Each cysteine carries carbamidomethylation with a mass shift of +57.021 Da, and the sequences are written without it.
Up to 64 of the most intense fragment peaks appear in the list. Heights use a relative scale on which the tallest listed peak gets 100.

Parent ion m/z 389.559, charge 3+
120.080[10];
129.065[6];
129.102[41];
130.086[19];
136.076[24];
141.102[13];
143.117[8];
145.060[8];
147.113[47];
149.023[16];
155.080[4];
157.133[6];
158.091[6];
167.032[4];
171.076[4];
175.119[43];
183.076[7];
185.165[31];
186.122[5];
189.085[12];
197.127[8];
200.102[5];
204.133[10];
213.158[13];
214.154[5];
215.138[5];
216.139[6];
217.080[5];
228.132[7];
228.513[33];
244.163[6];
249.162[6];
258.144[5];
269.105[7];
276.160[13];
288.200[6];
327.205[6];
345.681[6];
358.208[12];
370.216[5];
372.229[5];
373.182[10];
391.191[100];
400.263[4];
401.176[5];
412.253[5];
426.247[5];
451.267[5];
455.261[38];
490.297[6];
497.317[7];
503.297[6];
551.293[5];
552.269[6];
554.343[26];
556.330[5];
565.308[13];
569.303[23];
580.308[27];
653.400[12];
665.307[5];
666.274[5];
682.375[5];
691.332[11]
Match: SGQQIVGPPRK (99%)
Modified residues: none | Formula: C50H87N17O15 | Protein: NSFL1 cofactor p47 (NSFL1C, Q9UNZ2) | Measured neutral mass: 1165.655 Da | Order taken from the database: S1-G2, P9-R10
Peak annotations:
  129.10 y1-H2O+
  130.09 y1-NH3+
  145.06 b2+
  147.11 y1+
  249.16 y4++
  327.21 y6++
  373.18 a4+
  400.26 y3+
  401.18 b4+
  497.32 y4+
  503.30 y9-NH3++
  554.34 y5+
  653.40 y6+

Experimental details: Source species: Homo sapiens. Cells lysed in TEAB/SDC, reduced with TCEP, alkylated with iodoacetamide, trypsin-digested, SDC removed with TFA, desalted; 500 ng on a PepMap C18 nanoLC, 100 min gradient, Orbitrap Exploris 480, DDA Top40 with HCD. Experimental condition: strain: A549; material: cells. The digest was prepared with trypsin. Spectra were recorded on Orbitrap Exploris 480 using HCD fragmentation.